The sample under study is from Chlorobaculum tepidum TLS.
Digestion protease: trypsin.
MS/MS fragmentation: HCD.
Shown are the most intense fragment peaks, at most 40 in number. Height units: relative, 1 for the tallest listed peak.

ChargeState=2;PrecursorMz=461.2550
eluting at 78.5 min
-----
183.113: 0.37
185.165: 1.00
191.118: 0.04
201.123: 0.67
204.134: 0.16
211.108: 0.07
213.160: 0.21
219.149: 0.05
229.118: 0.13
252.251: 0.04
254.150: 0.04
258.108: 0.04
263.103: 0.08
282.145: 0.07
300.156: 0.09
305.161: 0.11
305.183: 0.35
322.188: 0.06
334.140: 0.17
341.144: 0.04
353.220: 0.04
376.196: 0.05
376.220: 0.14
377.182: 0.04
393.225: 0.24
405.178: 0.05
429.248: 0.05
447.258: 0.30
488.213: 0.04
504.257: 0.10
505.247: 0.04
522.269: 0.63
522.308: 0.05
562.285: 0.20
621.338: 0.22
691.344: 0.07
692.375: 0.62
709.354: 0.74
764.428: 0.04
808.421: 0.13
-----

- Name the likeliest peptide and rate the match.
  LVFDAATGK
Confidence in the match: 99%
Close rivals: n/a

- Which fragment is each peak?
  185.165 a2
709.354 y7
305.183 y3
447.258 y5
213.160 b2
562.285 y6
334.140 internal FDA
204.134 y2
376.220 y4
808.421 y8
263.103 internal FD
691.344 y7-H2O
429.248 y5-H2O
405.178 internal FDAA
258.108 internal DAA
Likely co-fragmented peptide: EVAVEAFR/2 at m/z 460.75, with b2 229.118, b3 300.156, y2 322.188, y3 393.225, y4 522.269, y5 621.338, y6 692.375